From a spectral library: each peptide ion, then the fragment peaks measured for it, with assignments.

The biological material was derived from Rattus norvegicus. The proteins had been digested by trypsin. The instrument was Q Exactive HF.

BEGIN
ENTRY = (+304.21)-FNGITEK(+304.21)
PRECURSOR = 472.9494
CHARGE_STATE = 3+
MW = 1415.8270
mz           Int.         Ion
--------------------------------------
110.071      11.0
115.087      6.7
120.081      6.8          Imm-F
136.076      5.4
143.118      5.0
175.119      7.1
203.103      9.1
226.119      7.6
230.170      7.8
231.098      3.1
233.180      5.0
283.140      7.4
305.214      17.4         whole tag
323.225      5.2
388.290      5.4
404.283      3.8
424.288      4.4          a1
434.294      4.7          y1-NH3
440.283      4.3
443.757      4.9
450.317      6.0
451.320      100.0        y1
451.773      23.9
452.282      22.3         b1
500.356      5.5
504.311      6.9
562.352      8.2          y2-H2O
564.404      38.7
566.326      19.5         b2
578.325      31.2
580.363      18.5         y2
595.352      7.0          a3
623.347      81.2         b3
628.370      3.5
635.348      5.7
681.412      28.9         y3
691.409      5.4
708.437      8.7          a4
734.510      3.6
736.432      8.7          b4
803.469      3.5
813.451      3.7
831.464      14.1
858.512      4.0
902.538      7.5
913.506      4.3
930.533      60.8
1023.532     4.5
1027.545     5.0
1027.585     6.4
1044.613     18.0
1046.624     6.4
1051.528     10.6
1055.541     11.4
1127.649     16.7
1140.631     4.4
1169.626     3.1
1184.671     16.4
1195.640     6.1
1212.666     76.9
1274.734     9.4
1280.729     4.1
1297.755     7.6
1325.745     4.3
END
Probability correct: 0.99